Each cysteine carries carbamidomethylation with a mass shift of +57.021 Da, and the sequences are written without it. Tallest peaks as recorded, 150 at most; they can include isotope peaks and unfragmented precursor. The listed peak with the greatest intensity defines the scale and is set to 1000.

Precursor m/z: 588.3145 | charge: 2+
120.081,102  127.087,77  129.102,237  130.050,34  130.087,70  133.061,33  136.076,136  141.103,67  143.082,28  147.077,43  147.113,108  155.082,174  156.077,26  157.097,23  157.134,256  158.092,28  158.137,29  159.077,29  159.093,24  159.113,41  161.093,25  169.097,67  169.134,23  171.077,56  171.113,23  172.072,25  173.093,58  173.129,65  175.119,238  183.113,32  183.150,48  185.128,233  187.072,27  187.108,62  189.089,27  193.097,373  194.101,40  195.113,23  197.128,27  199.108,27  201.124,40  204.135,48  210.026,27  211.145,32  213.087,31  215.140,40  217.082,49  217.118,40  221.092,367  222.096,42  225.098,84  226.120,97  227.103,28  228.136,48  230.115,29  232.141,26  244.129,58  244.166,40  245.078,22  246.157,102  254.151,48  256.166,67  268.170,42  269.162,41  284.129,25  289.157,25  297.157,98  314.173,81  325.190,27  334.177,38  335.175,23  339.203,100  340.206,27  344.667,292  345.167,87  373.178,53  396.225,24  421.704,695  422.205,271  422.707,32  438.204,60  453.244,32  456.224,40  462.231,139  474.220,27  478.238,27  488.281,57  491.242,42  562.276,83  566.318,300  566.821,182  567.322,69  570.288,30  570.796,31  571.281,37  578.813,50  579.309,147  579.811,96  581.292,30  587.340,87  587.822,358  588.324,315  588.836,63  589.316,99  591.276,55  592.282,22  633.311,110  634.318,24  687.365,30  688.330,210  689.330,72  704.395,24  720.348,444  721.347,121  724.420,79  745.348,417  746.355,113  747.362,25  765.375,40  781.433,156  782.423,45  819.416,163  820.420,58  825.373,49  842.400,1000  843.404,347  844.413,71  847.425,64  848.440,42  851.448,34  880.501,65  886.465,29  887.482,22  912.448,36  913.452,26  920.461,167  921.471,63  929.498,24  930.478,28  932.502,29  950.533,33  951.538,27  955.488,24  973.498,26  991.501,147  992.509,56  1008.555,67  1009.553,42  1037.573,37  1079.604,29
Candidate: ALATVSAACVGR 99%
Monoisotopic mass: 1174.6128 Da; Cleavages seen: 9 of 11; Protein: Dienelactone hydrolase domain-containing protein (SEUCBS140593_009589, A0ABP0CZK4); Neutral mass: 1174.614 Da; Order taken from the database: A1-L2, C9-V10
Peaks accounted for: 175.119 y1, 232.141 y2, 491.242 y4, 562.276 y5, 633.311 y6, 720.348 y7, 819.416 y8, 920.461 y9, 991.501 y10, 185.128 b2, 256.166 b3, 158.092 y1-NH3, 973.498 y10-H2O, 339.203 b4-H2O, 157.134 a2, 579.309 precursor-H2O++, 230.115 int. SAA, 158.137 a2 13C, 340.206 b4-H2O 13C, 579.811 precursor-H2O++ 13C, 634.318 y6 13C, 721.347 y7 13C, 820.420 y8 13C, 921.471 y9 13C, 992.509 y10 13C

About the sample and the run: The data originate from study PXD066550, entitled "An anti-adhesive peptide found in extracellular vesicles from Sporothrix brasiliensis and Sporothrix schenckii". Sampled organism(s): Sporothrix sp. Peptides were generated by digestion with trypsin. The instrument was Orbitrap Exploris 480, and the fragmentation method was HCD.